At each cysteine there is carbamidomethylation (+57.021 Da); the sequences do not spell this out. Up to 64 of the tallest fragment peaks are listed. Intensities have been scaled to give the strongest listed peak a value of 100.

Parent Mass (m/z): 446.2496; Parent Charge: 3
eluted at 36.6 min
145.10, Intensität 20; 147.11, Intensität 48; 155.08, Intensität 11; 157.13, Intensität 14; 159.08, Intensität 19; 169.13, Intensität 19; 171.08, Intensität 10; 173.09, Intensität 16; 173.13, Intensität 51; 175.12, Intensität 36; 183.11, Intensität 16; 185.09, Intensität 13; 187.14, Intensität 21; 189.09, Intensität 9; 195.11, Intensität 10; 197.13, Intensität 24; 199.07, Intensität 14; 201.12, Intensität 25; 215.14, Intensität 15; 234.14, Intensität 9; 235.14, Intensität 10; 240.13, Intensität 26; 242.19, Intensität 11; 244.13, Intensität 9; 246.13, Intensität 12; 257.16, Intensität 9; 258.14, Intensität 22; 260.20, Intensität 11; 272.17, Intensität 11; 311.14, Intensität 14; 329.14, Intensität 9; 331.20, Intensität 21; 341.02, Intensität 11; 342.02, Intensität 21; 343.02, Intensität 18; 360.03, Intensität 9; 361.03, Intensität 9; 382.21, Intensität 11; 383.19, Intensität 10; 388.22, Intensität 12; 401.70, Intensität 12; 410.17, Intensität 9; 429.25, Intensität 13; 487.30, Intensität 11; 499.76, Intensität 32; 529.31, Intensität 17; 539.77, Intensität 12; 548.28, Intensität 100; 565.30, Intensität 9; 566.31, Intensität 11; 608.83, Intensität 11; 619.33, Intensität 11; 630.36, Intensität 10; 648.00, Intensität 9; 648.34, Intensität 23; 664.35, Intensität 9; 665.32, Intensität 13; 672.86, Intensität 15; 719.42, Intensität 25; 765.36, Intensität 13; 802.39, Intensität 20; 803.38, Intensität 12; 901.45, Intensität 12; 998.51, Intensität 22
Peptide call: LKPPVHYNGPSK (0.99)
Chemical formula: C62H97N17O16
Monoisotopic mass: 1335.7299 Da
Precursor error: -2.2 ppm
Bond coverage: 9 of 11
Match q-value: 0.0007
Protein: Double-stranded RNA-specific adenosine deaminase (ADAR, P55265)
Residues: 432-443
Neutral mass: 1335.727 Da
Fragment ions:
145.10, Intensität 20 [unassigned]; 147.11, Intensität 48 [y1]; 155.08, Intensität 11 [unassigned]; 157.13, Intensität 14 [unassigned]; 159.08, Intensität 19 [unassigned]; 169.13, Intensität 19 [unassigned]; 171.08, Intensität 10 [unassigned]; 173.09, Intensität 16 [unassigned]; 173.13, Intensität 51 [unassigned]; 175.12, Intensität 36 [unassigned]; 183.11, Intensität 16 [unassigned]; 185.09, Intensität 13 [unassigned]; 187.14, Intensität 21 [unassigned]; 189.09, Intensität 9 [unassigned]; 195.11, Intensität 10 [unassigned]; 197.13, Intensität 24 [unassigned]; 199.07, Intensität 14 [unassigned]; 201.12, Intensität 25 [unassigned]; 215.14, Intensität 15 [unassigned]; 234.14, Intensität 9 [y2]; 235.14, Intensität 10 [unassigned]; 240.13, Intensität 26 [unassigned]; 242.19, Intensität 11 [b2]; 244.13, Intensität 9 [unassigned]; 246.13, Intensität 12 [unassigned]; 257.16, Intensität 9 [unassigned]; 258.14, Intensität 22 [unassigned]; 260.20, Intensität 11 [unassigned]; 272.17, Intensität 11 [unassigned]; 311.14, Intensität 14 [unassigned]; 329.14, Intensität 9 [unassigned]; 331.20, Intensität 21 [y3]; 341.02, Intensität 11 [unassigned]; 342.02, Intensität 21 [unassigned]; 343.02, Intensität 18 [unassigned]; 360.03, Intensität 9 [unassigned]; 361.03, Intensität 9 [unassigned]; 382.21, Intensität 11 [unassigned]; 383.19, Intensität 10 [unassigned]; 388.22, Intensität 12 [y4]; 401.70, Intensität 12 [y7^2]; 410.17, Intensität 9 [unassigned]; 429.25, Intensität 13 [unassigned]; 487.30, Intensität 11 [unassigned]; 499.76, Intensität 32 [y9^2]; 529.31, Intensität 17 [unassigned]; 539.77, Intensität 12 [y10-NH3^2]; 548.28, Intensität 100 [y10^2]; 565.30, Intensität 9 [unassigned]; 566.31, Intensität 11 [unassigned]; 608.83, Intensität 11 [unassigned]; 619.33, Intensität 11 [unassigned]; 630.36, Intensität 10 [unassigned]; 648.00, Intensität 9 [unassigned]; 648.34, Intensität 23 [unassigned]; 664.35, Intensität 9 [unassigned]; 665.32, Intensität 13 [y6]; 672.86, Intensität 15 [unassigned]; 719.42, Intensität 25 [unassigned]; 765.36, Intensität 13 [unassigned]; 802.39, Intensität 20 [y7]; 803.38, Intensität 12 [unassigned]; 901.45, Intensität 12 [y8]; 998.51, Intensität 22 [y9]

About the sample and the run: The specimen is from Homo sapiens. Conditions of this sample: strain: HEK293; material: immunoprecipitated MAVS protein gel band; genotype: MAVS overexpression (plasmid transfection); time: 24 h after transfection; extract: MAVS immunoprecipitation, in-gel trypsin digest. Proteolytic enzyme: trypsin. MS instrument: Orbitrap Exploris 480 | fragmentation: HCD.